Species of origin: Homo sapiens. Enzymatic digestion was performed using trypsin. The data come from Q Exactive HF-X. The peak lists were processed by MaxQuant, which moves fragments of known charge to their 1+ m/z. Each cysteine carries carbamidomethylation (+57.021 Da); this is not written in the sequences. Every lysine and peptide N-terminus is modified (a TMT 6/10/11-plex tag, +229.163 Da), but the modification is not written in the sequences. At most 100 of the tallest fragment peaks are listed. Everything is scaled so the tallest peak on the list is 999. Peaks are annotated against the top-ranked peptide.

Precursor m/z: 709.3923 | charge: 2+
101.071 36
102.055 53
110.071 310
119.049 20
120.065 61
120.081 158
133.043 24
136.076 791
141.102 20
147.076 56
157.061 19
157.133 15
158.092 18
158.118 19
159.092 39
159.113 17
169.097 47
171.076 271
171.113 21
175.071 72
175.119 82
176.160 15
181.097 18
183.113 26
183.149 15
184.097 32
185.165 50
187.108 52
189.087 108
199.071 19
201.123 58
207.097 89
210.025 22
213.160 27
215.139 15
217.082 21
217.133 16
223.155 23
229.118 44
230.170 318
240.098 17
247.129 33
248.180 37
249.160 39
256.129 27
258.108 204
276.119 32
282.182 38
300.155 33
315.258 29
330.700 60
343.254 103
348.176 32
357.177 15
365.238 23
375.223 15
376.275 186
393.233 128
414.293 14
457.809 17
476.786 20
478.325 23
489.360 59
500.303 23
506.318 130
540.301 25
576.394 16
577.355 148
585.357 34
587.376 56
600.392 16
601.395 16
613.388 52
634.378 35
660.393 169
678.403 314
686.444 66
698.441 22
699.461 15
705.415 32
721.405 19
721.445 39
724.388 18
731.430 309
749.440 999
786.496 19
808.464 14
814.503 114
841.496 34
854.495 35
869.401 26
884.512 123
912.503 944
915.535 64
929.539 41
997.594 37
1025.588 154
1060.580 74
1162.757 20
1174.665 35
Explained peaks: b5 at 749.440 | b6 at 912.503 | Y immonium at 136.076 | tag ion at 230.170 | b4 at 678.403 | b5-H2O at 731.430 | b4-H2O at 660.393 | b7 at 1025.588 | b3 at 577.355 | b2 at 506.318 | b1 at 393.233 | a6 at 884.512 | y2-H2O at 189.087 | y2 at 207.097 | internal SS at 175.071 | y1 at 120.065 | internal SS-CO at 147.076 | y1-H2O at 102.055 | internal VS at 187.108 | internal IV-CO at 185.165 | internal VS-H2O at 169.097 | a5 at 721.445 | a7 at 997.594 | y3-H2O at 276.119 | internal IV at 213.160 | a2 at 478.325 | a1 at 365.238 | internal SS-H2O at 157.061 | internal VS-CO at 159.113
Proposed sequence: YIATAYIVSST
Assignment confidence: 99%
Modified residues: only the fixed ones; Molecular formula: C63[13C]4H105N12[15N]O20; Theoretical neutral mass: 1416.7703 Da; Explained intensity: 62%; Cleavages seen: 9 of 10; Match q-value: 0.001; Protein: Uridylate-specific endoribonuclease (ENDOU, P21128); Location: 400-410; Protein's organism: Homo sapiens; Measured neutral mass: 1416.770 Da; Order not fixed by the main ion series: V8-S9